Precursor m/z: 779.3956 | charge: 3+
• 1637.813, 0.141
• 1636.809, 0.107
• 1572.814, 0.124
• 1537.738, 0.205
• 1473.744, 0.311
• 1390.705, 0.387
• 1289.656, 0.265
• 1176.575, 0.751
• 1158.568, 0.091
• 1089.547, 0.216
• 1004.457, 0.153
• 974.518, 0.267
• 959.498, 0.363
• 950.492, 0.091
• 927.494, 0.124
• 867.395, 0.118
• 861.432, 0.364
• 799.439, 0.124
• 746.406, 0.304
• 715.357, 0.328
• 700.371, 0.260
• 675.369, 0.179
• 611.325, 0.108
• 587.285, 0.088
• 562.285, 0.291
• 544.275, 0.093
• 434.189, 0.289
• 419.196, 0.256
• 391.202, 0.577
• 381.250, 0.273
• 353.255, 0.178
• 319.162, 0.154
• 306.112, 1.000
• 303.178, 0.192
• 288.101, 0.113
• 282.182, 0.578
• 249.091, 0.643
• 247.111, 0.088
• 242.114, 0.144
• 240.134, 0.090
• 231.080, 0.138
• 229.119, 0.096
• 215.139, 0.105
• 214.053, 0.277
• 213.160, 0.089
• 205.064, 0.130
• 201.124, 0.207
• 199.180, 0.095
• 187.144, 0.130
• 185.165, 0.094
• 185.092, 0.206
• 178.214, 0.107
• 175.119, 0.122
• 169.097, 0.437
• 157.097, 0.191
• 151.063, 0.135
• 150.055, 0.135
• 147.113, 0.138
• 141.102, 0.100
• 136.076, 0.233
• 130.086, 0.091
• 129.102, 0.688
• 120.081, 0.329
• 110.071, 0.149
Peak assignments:
147.11  y1
319.16  y3
434.19  y4
562.29  y5
675.37  y6
746.41  y7
861.43  y8
974.52  y9
1089.55  y10
1176.58  y11
1289.66  y12
1390.71  y13
1537.74  y14
1636.81  y15
959.50  y18²⁺
249.09  b2
306.11  b3
419.20  b4
587.29  b6
700.37  b7
799.44  b8
129.10  y1-H2O
130.09  y1-NH3
544.28  y5-H2O
1158.57  y11-H2O
1473.74  y14-CH4SO
1572.81  y15-CH4SO
927.49  y18-CH4SO²⁺
950.49  y18-H2O²⁺
185.09  b2-CH4SO
231.08  b2-H2O
242.11  b3-CH4SO
288.10  b3-H2O
391.20  a4
141.10  internal PA-CO
169.10  internal PA
185.17  internal LV-CO
187.14  internal TL-CO
201.12  internal LS
205.06  internal M(+15.99)G
213.16  internal LV
215.14  internal TL
229.12  internal DI
247.11  internal VM(+15.99)
282.18  internal LPA
381.25  internal PALV
1637.81  y15 13C
Assignment: TM(+15.99)GLPALVM(+15.99)TLSDIDALKDGDK
Chance of being right: 99%
PTMs: oxidation on M2 and oxidation on M9 | Intensity explained: 80% | Bonds covered: 18 of 21 | Residues the ladder does not order: T1-M2, P5-A6, G20-D21

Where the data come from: The sample is from Borreliella burgdorferi. Experimental condition: run type: fraction series; strain: B31-5A4; extract: total proteome, high pH reversed-phase fractionation; fraction: fraction 7.